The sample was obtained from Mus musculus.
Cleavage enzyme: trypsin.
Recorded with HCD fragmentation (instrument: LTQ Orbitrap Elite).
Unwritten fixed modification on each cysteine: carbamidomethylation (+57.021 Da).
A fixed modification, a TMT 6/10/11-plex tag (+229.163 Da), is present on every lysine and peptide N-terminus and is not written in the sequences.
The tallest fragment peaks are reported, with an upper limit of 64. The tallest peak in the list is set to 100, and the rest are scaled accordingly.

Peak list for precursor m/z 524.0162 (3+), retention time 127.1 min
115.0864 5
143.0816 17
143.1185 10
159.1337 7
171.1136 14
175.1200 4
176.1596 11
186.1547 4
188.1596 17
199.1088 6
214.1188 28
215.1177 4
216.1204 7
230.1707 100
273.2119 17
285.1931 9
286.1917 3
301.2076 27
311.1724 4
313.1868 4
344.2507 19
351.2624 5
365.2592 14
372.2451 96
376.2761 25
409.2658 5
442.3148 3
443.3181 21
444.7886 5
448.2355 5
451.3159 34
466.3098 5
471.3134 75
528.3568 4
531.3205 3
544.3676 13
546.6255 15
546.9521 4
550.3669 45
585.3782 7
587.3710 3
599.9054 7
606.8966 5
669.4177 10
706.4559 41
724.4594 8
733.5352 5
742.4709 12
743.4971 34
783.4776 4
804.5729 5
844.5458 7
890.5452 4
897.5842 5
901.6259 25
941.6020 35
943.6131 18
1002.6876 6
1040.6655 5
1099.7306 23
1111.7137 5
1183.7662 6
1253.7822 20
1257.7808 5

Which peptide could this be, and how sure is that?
{"AAVPTPAKK": "99%"}

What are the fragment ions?
376.2761 y1
733.5352 y2
804.5729 y3
901.6259 y4
451.3159 y4 2+
1099.7306 y6
550.3669 y6 2+
599.9054 y7 2+
301.2076 b1
372.2451 b2
471.3134 b3
669.4177 b5
273.2119 a1
344.2507 a2
443.3181 a3
143.1185 AV-CO internal
171.1136 AV internal
199.1088 PT internal
724.4594 PTPAK internal
230.1707 tag ion

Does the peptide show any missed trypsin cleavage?
Cleavage did not occur after K8; the total is 1.

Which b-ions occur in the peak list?
b1, b2, b3 and b5.

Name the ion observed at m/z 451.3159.
m/z 451.3159 is due to y4 2+, that is, the last 4 residues (PAKK), charge 2+.

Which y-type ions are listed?
y1, y2, y3, y4, y6 and y7.